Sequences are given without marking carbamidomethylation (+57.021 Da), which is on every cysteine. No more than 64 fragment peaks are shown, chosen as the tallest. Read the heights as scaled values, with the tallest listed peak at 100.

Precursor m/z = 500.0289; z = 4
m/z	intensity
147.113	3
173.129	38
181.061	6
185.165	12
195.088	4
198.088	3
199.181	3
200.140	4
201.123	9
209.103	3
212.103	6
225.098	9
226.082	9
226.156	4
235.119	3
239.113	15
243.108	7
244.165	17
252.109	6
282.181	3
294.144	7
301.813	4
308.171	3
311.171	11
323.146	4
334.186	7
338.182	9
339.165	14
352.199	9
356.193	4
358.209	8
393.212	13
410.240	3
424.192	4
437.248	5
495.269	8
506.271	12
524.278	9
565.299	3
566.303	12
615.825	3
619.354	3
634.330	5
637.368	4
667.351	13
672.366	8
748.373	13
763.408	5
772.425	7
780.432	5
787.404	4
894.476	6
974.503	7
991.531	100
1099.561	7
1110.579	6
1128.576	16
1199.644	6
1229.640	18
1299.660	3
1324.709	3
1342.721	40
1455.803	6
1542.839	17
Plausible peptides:
1. QNLVSIITHPNITAHNPK [99%]
Mods: none
Chemical formula: C88H145N27O26
Bonds covered: 15 of 17
Protein: SGNH hydrolase-type esterase domain-containing protein (SMACR_08835, A0A8S8ZB01)
Protein's organism: Sordaria macrospora
Identified fragments:
147.113	3	y(1)
173.129	38	int. SI-CO
181.061	6	none
185.165	12	none
195.088	4	none
198.088	3	none
199.181	3	none
200.140	4	none
201.123	9	int. SI
209.103	3	int. AH
212.103	6	int. PN
225.098	9	b(2)-H2O
226.082	9	b(2)-NH3
226.156	4	y(2)-H2O
235.119	3	int. HP
239.113	15	int. TH
243.108	7	b(2)
244.165	17	y(2)
252.109	6	int. HN
282.181	3	none
294.144	7	none
301.813	4	none
308.171	3	none
311.171	11	none
323.146	4	int. AHN
334.186	7	int. ITH-H2O
338.182	9	b(3)-H2O
339.165	14	b(3)-NH3
352.199	9	int. ITH
356.193	4	b(3)
358.209	8	y(3)
393.212	13	none
410.240	3	none
424.192	4	int. TAHN
437.248	5	b(4)-H2O
495.269	8	y(4)
506.271	12	none
524.278	9	b(5)-H2O
565.299	3	none
566.303	12	y(5)
615.825	3	none
619.354	3	none
634.330	5	int. PNITAH
637.368	4	b(6)-H2O
667.351	13	y(6)
672.366	8	none
748.373	13	none
763.408	5	y(7)-NH3
772.425	7	none
780.432	5	y(7)
787.404	4	none
894.476	6	y(8)
974.503	7	y(9)-NH3
991.531	100	y(9)
1099.561	7	none
1110.579	6	y(10)-H2O
1128.576	16	none
1199.644	6	b(11)-H2O
1229.640	18	y(11)
1299.660	3	none
1324.709	3	y(12)-H2O
1342.721	40	y(12)
1455.803	6	y(13)
1542.839	17	y(14)

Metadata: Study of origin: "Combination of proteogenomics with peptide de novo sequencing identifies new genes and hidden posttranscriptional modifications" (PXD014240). Species of origin: Sordaria macrospora. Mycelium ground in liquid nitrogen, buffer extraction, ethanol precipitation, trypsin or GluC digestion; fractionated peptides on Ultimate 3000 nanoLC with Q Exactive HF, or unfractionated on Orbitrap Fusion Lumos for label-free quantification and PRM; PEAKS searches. The sample: strain: R19027 (wild type); genotype: wild type; genome: PRJNA391581; material: mycelium; time: 7 days; medium: BMM liquid medium; method: trypsin digestion, pH 8. Protein cleavage by trypsin.